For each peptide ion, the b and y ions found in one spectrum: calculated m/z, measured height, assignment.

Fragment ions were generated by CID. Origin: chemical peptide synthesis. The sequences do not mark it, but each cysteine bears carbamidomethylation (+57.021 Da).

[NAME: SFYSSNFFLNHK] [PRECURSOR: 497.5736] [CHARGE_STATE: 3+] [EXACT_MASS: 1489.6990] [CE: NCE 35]
- 235.11 = 10 b2
- 398.17 = 2 b3
- 628.81 = 100 y10++
- 702.34 = 2 y11++

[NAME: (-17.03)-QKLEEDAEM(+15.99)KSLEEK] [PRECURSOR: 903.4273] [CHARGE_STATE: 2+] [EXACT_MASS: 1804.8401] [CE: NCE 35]
- 276.16 = 13 y2
- 353.22 = 12 b3
- 399.19 = 2 b7++
- 405.20 = 10 y3
- 440.73 = 3 y7++
- 482.26 = 26 b4
- 505.25 = 2 y8++
- 518.28 = 16 y4
- 537.23 = 3 b9++
- 540.77 = 3 y9++
- 598.28 = 2 y10++
- 605.31 = 64 y5
- 611.30 = 25 b5
- 644.79 = 3 b11++
- 662.80 = 5 y11++
- 701.33 = 5 b12++
- 726.33 = 88 b6
- 727.32 = 30 y12++
- 733.41 = 37 y6
- 765.85 = 9 b13++
- 783.86 = 41 y13++
- 797.37 = 20 b7
- 830.37 = 46 b14++
- 847.91 = 2 y14++
- 880.44 = 47 y7
- 926.41 = 33 b8
- 1009.49 = 39 y8
- 1073.45 = 14 b9
- 1080.52 = 100 y9
- 1195.55 = 59 y10
- 1201.54 = 35 b10
- 1288.57 = 9 b11
- 1324.59 = 43 y11
- 1401.66 = 27 b12
- 1453.64 = 9 y12
- 1530.70 = 52 b13
- 1566.72 = 3 y13
- 1659.74 = 11 b14

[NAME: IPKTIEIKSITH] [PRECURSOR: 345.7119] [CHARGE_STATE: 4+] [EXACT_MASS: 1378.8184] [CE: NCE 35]
- 233.48 = 2 y6+++
- 337.55 = 2 b9+++
- 349.71 = 3 y6++
- 390.57 = 2 y10+++
- 422.92 = 100 y11+++
- 457.24 = 1 y4
- 462.30 = 1 b8++
- 521.30 = 3 y9++

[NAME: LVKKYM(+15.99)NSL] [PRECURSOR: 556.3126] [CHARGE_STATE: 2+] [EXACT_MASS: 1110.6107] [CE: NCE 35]
- 213.16 = 14 b2
- 219.13 = 4 y2
- 333.18 = 4 y3
- 341.25 = 2 b3
- 390.23 = 2 b6++
- 447.25 = 9 b7++
- 450.24 = 100 y7++
- 469.35 = 8 b4
- 480.21 = 5 y4
- 490.77 = 31 b8++
- 499.77 = 56 y8++
- 632.41 = 5 b5
- 643.28 = 10 y5
- 771.37 = 26 y6
- 779.45 = 9 b6
- 893.49 = 3 b7
- 899.47 = 50 y7
- 998.53 = 2 y8

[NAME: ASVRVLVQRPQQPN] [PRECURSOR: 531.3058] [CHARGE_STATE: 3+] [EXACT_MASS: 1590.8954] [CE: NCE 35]
- 230.11 = 11 y2
- 358.17 = 1 y3
- 363.24 = 2 b7++
- 427.27 = 2 b8++
- 505.32 = 10 b9++
- 513.31 = 1 b5
- 583.28 = 2 y5
- 617.87 = 9 b11++
- 681.90 = 100 b12++

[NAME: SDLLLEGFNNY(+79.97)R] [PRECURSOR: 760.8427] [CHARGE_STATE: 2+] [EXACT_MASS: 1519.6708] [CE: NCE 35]
- 316.15 = 19 b3
- 418.15 = 8 y2
- 429.23 = 24 b4
- 490.19 = 1 y7++
- 532.19 = 13 y3
- 542.32 = 29 b5
- 546.73 = 3 y8++
- 603.27 = 18 y9++
- 646.23 = 31 y4
- 659.81 = 19 y10++
- 671.36 = 47 b6
- 717.33 = 3 y11++
- 728.38 = 16 b7
- 793.30 = 22 y5
- 850.32 = 100 y6
- 875.45 = 17 b8
- 979.37 = 59 y7
- 989.49 = 7 b9
- 1092.45 = 49 y8
- 1103.54 = 6 b10
- 1205.54 = 5 y9
- 1346.57 = 3 b11

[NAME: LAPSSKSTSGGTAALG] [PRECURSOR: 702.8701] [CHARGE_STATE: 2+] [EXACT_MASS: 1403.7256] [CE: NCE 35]
- 369.21 = 2 b4
- 487.25 = 1 b11++
- 537.77 = 2 b12++
- 546.29 = 3 y7
- 573.29 = 18 b13++
- 584.34 = 3 b6
- 608.81 = 32 b14++
- 610.81 = 100 y14++
- 633.32 = 4 y8
- 646.33 = 5 y15++
- 665.35 = 46 b15++
- 671.37 = 6 b7
- 772.42 = 3 b8
- 821.40 = 3 y10
- 859.45 = 4 b9
- 916.47 = 2 b10
- 949.49 = 1 y11
- 973.49 = 1 b11
- 1074.54 = 3 b12
- 1123.56 = 1 y13
- 1145.58 = 4 b13
- 1216.62 = 5 b14
- 1220.61 = 3 y14

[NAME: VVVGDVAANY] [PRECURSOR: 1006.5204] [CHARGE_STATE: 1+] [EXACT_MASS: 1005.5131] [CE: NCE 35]
- 298.21 = 2 b3
- 367.16 = 2 y3
- 438.20 = 4 y4
- 470.26 = 14 b5
- 537.27 = 9 y5
- 569.33 = 29 b6
- 640.37 = 40 b7
- 709.32 = 25 y7
- 711.40 = 82 b8
- 808.38 = 83 y8
- 825.45 = 100 b9

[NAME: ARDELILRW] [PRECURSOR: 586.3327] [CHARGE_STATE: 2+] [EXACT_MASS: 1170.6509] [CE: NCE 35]
- 205.10 = 9 y1
- 228.15 = 18 b2
- 236.61 = 24 b4++
- 343.17 = 39 b3
- 361.20 = 12 y2
- 472.22 = 42 b4
- 472.76 = 18 y7++
- 474.28 = 21 y3
- 484.29 = 100 b8++
- 550.81 = 6 y8++
- 698.38 = 33 b6
- 700.45 = 36 y5
- 811.47 = 33 b7
- 829.49 = 36 y6
- 944.52 = 39 y7
- 967.57 = 9 b8

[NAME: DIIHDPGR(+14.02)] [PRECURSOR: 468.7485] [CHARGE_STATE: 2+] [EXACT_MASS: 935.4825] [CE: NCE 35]
- 189.13 = 3 y1
- 229.12 = 17 b2
- 297.65 = 3 b5++
- 298.15 = 54 y5++
- 342.20 = 4 b3
- 343.21 = 100 y3
- 354.69 = 67 y6++
- 411.24 = 13 y7++
- 458.24 = 29 y4
- 479.26 = 10 b4
- 594.29 = 58 b5
- 595.29 = 56 y5
- 708.38 = 10 y6
- 748.36 = 1 b7

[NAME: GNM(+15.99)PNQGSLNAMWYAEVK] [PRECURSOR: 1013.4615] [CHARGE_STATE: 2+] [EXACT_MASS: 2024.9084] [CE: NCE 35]
- 609.32 = 40 y5
- 795.40 = 40 y6
- 854.41 = 100 y15++
- 927.93 = 80 y16++
- 997.48 = 40 y8
- 1111.52 = 40 y9
- 1368.66 = 40 y12
- 1707.82 = 20 y15

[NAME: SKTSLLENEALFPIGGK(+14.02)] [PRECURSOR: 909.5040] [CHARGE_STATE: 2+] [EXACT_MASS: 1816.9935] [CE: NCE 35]
- 275.17 = 8 y3
- 317.18 = 2 b3
- 388.26 = 4 y4
- 404.21 = 1 b4
- 485.31 = 100 y5
- 517.30 = 9 b5
- 593.82 = 3 b11++
- 594.82 = 2 y11++
- 630.38 = 15 b6
- 632.38 = 68 y6
- 745.46 = 26 y7
- 759.42 = 15 b7
- 801.94 = 1 y15++
- 816.50 = 39 y8
- 865.99 = 2 y16++
- 873.47 = 8 b8
- 945.54 = 19 y9
- 1002.51 = 14 b9
- 1059.58 = 47 y10
- 1073.55 = 14 b10
- 1186.63 = 40 b11
- 1188.63 = 59 y11
- 1301.71 = 44 y12
- 1333.70 = 69 b12
- 1414.79 = 8 y13
- 1430.75 = 1 b13
- 1501.83 = 13 y14
- 1543.84 = 11 b14
- 1600.86 = 2 b15
- 1602.87 = 11 y15
- 1657.88 = 2 b16

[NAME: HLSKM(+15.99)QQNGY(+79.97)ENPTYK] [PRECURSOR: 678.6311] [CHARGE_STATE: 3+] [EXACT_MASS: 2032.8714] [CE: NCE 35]
- 251.15 = 26 b2
- 310.18 = 10 y2
- 338.18 = 4 b3
- 371.19 = 4 b6++
- 411.22 = 3 y3
- 435.22 = 6 b7++
- 466.28 = 5 b4
- 492.24 = 2 b8++
- 508.28 = 20 y4
- 520.75 = 3 b9++
- 526.21 = 5 y8++
- 583.23 = 7 y9++
- 613.31 = 6 b5
- 622.32 = 15 y5
- 642.27 = 8 b10++
- 647.26 = 40 y10++
- 706.79 = 2 b11++
- 711.29 = 1 y11++
- 741.37 = 7 b6
- 751.36 = 7 y6
- 763.81 = 18 b12++
- 784.81 = 1 y12++
- 812.33 = 2 b13++
- 848.86 = 3 y13++
- 862.86 = 14 b14++
- 869.43 = 7 b7
- 892.37 = 100 y14++
- 944.39 = 6 b15++
- 948.91 = 5 y15++
- 983.47 = 2 b8
- 994.39 = 7 y7
- 1051.41 = 78 y8
- 1165.46 = 2 y9

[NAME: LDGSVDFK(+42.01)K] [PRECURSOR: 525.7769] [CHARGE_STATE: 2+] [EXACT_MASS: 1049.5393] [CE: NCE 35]
- 229.12 = 34 b2
- 286.14 = 8 b3
- 290.16 = 1 y4++
- 317.22 = 15 y2
- 339.69 = 1 y5++
- 373.17 = 28 b4
- 411.72 = 8 y7++
- 452.72 = 2 b8++
- 464.29 = 28 y3
- 469.23 = 8 y8++
- 472.24 = 16 b5
- 579.31 = 86 y4
- 587.27 = 15 b6
- 678.38 = 59 y5
- 734.34 = 13 b7
- 765.41 = 14 y6
- 822.44 = 100 y7
- 904.44 = 18 b8
- 937.46 = 16 y8